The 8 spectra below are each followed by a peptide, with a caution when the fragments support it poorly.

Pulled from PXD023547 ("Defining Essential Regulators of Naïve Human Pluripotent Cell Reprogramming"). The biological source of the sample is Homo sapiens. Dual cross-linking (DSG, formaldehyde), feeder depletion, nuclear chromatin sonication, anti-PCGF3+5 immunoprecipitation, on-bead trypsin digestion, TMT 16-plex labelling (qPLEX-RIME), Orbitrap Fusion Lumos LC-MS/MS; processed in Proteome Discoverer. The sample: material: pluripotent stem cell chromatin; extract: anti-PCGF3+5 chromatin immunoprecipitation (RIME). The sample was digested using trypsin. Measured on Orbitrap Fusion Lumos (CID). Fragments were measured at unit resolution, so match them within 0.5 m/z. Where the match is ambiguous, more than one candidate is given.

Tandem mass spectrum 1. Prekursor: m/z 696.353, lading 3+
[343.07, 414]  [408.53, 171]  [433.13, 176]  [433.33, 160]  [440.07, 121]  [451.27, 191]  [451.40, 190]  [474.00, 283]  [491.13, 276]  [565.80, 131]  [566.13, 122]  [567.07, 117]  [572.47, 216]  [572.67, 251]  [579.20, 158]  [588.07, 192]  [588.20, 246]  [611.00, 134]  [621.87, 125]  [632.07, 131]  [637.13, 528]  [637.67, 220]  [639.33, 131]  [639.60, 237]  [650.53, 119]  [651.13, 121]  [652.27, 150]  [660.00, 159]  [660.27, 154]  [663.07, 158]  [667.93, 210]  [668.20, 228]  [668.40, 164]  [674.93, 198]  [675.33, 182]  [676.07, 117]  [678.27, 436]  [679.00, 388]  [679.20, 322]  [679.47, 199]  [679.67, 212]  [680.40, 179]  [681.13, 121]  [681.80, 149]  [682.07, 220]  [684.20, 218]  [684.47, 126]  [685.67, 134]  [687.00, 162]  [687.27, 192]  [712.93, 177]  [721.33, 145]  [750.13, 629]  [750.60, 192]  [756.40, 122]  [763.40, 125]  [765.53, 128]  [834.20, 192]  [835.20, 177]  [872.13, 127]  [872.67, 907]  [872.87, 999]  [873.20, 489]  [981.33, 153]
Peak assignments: {"y3": 343.07, "y4": 474.00, "b7++": 572.67, "y5": 588.20, "b8++": 637.13, "y6-NH3": 684.20, "b10++": 750.13, "b5": 834.20, "b12++": 872.87, "b6": 981.33}
Putative IDs:
1. [TMTpro]-DQQSAFYEILNMPNL: 85%
2. other: 15%
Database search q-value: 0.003
Specificity: one end was not made by the enzyme

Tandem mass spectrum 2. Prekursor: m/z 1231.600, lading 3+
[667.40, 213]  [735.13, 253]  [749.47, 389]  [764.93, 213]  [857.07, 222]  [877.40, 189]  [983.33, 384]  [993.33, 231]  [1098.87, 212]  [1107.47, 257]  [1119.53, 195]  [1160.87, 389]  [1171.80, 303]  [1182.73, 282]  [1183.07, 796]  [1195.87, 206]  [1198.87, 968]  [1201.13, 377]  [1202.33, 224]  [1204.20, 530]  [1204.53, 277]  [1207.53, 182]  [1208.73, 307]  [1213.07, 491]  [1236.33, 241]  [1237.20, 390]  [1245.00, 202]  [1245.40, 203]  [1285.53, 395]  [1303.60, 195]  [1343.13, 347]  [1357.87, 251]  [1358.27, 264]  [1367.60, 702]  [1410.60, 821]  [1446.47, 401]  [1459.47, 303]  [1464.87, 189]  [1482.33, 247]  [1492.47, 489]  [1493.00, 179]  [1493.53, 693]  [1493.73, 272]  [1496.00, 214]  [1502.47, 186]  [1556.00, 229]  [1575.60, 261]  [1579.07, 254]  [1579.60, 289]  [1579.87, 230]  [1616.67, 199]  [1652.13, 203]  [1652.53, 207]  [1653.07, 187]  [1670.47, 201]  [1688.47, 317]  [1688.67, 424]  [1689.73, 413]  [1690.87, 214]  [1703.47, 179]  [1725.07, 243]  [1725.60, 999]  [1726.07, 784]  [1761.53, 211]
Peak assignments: {"b7 or b17-H2O++": 1107.47, "b19++": 1195.87, "y12": 1204.20, "b8": 1236.33, "b20++": 1245.40, "y13": 1303.60, "b22++": 1358.27, "b10": 1446.47, "b25-H2O++": 1492.47, "b11": 1575.60, "b28++": 1652.13, "b12": 1688.67, "b12 isotope": 1689.73, "b29++": 1725.60}
Putative IDs:
1. [TMTpro]-VTEDENDEPIEIPSEDDGTVLLSTVTAQFPGA: 90%
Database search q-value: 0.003
Specificity: one end was not made by the enzyme

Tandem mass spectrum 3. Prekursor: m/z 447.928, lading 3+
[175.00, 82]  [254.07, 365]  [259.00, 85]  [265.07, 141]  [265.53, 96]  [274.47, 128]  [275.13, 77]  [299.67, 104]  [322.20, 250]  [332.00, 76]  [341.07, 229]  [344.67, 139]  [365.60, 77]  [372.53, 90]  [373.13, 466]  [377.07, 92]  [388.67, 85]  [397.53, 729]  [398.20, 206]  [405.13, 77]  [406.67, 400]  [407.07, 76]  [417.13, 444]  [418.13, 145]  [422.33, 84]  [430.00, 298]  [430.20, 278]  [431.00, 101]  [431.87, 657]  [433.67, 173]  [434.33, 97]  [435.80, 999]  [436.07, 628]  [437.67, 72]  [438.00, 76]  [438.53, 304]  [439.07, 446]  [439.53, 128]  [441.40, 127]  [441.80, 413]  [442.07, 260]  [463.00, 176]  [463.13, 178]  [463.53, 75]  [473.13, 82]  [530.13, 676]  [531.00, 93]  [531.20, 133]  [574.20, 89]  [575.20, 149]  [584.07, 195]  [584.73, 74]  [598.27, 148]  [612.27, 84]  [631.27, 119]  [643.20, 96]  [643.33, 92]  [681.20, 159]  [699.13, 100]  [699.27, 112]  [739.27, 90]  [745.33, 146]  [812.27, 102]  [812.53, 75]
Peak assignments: {"y1": 175.00, "y4++": 322.20, "y5++": 365.60, "b5++": 406.67, "y2": 417.13, "y2 isotope": 418.13, "precursor-H2O+++": 442.07, "b6++": 463.53, "y3": 530.13, "y3 isotope": 531.00, "b7++": 584.73, "b3": 612.27, "y4": 643.33, "b4": 699.27, "b5": 812.53}
Putative IDs:
1. [TMTpro]-GYSSLLK[Glutaryl]R: 90%
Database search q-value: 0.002

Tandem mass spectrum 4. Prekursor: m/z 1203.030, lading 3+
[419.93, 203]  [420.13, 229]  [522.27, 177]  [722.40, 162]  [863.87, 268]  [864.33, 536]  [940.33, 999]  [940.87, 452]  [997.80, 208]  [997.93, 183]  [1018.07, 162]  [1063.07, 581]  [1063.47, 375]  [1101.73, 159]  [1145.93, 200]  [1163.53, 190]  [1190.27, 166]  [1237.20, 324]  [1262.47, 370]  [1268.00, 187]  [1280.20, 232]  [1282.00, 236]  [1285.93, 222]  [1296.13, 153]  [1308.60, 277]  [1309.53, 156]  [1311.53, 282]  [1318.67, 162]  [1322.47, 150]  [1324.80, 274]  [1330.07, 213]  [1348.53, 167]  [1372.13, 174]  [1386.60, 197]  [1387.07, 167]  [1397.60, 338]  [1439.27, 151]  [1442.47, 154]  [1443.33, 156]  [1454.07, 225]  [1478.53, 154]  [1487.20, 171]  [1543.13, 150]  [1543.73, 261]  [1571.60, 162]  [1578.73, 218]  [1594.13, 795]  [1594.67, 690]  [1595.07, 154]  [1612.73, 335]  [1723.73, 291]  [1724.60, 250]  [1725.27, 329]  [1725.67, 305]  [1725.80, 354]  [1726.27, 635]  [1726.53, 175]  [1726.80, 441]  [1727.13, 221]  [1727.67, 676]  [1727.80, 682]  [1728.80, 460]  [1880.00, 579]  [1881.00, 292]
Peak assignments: {"b1": 420.13, "y2": 522.27, "y4": 722.40, "b10++": 864.33, "y12++": 940.33, "y13++": 997.93, "y21+++": 1063.47, "b16++": 1330.07, "y17++": 1372.13, "b17++": 1386.60, "b18++": 1443.33, "b19++": 1478.53, "b20++": 1543.73, "b21++ or y9-H2O": 1578.73, "y21++": 1594.13, "b9": 1612.73, "b10": 1727.80, "b10 isotope": 1728.80, "y12": 1880.00, "y12 isotope": 1881.00}
Putative IDs:
1. [TMTpro]-N[Deamidated]GFIQSLK[TMTpro]DDPSVSK[TMTpro]EILAEAK[TMTpro]: 65%
2. [TMTpro]-NGFIQ[Deamidated]SLK[TMTpro]DDPSVSK[TMTpro]EILAEAK[TMTpro]: 5%
3. other: 30%

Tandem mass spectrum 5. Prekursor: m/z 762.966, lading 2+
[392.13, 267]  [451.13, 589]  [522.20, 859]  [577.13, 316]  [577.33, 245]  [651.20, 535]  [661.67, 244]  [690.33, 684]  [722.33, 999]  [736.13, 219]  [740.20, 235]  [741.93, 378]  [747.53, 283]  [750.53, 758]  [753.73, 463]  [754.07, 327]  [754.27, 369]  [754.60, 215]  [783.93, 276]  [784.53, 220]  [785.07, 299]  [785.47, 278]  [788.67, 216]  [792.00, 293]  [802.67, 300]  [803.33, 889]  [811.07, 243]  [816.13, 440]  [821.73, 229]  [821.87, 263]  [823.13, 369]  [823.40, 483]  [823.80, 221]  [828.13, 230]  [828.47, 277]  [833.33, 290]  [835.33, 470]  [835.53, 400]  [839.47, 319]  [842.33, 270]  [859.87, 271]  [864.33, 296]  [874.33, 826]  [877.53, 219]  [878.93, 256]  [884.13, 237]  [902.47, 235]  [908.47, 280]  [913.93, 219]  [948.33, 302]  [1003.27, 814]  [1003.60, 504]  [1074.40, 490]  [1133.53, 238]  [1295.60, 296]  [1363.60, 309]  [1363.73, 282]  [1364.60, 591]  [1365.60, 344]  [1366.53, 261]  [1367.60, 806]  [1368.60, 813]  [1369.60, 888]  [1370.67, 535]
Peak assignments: {"b1": 392.13, "y1": 451.13, "y2": 522.20, "b3": 577.13, "y3": 651.20, "b4": 690.33, "y4": 722.33, "precursor-H2O++": 753.73, "b5": 803.33, "y5": 835.33, "b6": 874.33, "y6": 948.33, "b7": 1003.27, "b8": 1074.40, "y8": 1133.53}
Putative IDs:
1. [TMTpro]-SANLLAEAK[TMTpro]: 99%
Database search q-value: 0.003
Specificity: one end was not made by the enzyme

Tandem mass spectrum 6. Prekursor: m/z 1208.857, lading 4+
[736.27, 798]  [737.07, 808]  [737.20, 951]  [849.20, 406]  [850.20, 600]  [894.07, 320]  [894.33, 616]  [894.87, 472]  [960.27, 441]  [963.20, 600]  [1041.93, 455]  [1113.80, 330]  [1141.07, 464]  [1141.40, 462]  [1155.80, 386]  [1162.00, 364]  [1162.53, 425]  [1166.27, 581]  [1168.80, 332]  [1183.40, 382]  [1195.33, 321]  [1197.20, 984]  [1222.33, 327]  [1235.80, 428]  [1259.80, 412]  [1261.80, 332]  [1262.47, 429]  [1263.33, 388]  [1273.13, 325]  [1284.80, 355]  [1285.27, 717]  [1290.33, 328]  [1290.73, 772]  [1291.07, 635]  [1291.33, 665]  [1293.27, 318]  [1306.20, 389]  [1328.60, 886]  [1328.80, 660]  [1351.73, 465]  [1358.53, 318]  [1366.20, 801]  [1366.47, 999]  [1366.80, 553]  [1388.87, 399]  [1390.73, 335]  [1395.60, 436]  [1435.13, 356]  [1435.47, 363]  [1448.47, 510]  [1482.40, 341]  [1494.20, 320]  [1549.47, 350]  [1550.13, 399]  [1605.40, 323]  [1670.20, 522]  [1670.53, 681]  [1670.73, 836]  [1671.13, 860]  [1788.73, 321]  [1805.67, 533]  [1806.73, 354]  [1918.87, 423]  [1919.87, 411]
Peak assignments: {"y6": 736.27, "y7": 849.20, "b19++": 1262.47, "b22++": 1435.47, "y27++": 1549.47, "b24++": 1550.13, "b26++": 1670.73}
Putative IDs:
1. [TMTpro]-LDNLQQEIDFLTALYQAELSQMQTQISETNVILSMDNNR picked at isotope +1: 25%
2. [TMTpro]-LDN[Deamidated]LQQEIDFLTALYQAELSQMQTQISETNVILSMDNNR: 5%
3. [TMTpro]-LDNLQQEIDFLTALYQAELSQMQTQISETNVILSMDNN[Deamidated]R: 5%
4. other: 65%

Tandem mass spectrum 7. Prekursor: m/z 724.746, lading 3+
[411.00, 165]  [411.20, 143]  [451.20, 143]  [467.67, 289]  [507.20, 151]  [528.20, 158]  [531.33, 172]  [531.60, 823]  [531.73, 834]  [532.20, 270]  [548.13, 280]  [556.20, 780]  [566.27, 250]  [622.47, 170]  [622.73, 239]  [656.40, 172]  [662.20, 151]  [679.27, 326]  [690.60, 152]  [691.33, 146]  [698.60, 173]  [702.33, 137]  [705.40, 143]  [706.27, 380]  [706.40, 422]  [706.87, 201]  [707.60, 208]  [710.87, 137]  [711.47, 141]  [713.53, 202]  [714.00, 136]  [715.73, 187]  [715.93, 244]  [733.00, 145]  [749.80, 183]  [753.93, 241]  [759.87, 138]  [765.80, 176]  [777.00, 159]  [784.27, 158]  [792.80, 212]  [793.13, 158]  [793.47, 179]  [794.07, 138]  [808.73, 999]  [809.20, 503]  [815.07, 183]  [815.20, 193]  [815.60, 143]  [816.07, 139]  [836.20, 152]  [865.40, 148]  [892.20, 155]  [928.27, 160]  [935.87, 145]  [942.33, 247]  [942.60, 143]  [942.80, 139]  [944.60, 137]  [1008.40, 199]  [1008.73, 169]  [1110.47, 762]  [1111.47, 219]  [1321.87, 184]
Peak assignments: {"b6++": 411.20, "b7++": 467.67, "a3": 528.20, "b8++": 531.73, "b3": 556.20, "b9++": 566.27, "b10++": 622.73, "b11++": 679.27, "b13++": 792.80, "y15++": 808.73, "y7": 815.20, "y8": 928.27, "b16++": 942.33, "y10": 1110.47, "y10 isotope": 1111.47}
Putative IDs:
1. [TMTpro]-GGHPPAIQS[Dehydrated]LINLLADNR: 90%
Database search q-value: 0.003

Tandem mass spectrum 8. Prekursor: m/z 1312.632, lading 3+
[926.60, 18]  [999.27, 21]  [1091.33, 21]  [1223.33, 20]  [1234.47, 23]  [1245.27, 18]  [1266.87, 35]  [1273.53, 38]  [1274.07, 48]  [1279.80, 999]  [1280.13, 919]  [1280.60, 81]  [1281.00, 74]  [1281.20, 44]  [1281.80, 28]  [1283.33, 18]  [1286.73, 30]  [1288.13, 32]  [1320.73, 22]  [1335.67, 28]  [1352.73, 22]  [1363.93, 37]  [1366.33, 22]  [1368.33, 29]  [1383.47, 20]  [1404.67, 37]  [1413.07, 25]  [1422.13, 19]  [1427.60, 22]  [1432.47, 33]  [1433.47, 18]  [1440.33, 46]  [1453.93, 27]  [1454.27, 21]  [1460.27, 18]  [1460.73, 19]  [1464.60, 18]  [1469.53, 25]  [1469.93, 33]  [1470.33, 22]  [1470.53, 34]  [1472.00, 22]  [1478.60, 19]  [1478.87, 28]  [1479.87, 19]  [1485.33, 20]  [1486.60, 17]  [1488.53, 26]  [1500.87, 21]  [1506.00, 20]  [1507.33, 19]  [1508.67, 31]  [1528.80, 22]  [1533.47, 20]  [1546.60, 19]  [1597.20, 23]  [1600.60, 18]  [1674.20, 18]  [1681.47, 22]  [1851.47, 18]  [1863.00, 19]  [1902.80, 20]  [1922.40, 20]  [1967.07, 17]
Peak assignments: {"y24++": 1273.53, "b21++": 1280.13, "b23++": 1352.73}
Putative IDs:
1. [TMTpro]-FSHDADPEVSYNSIFAMGMVGSGTN[Deamidated]NARLAAMLR picked at isotope +1: 15%
2. [TMTpro]-FSHDADPEVSYNSIFAMGMVGSGTNN[Deamidated]ARLAAMLR picked at isotope +1: 15%
3. other: 70%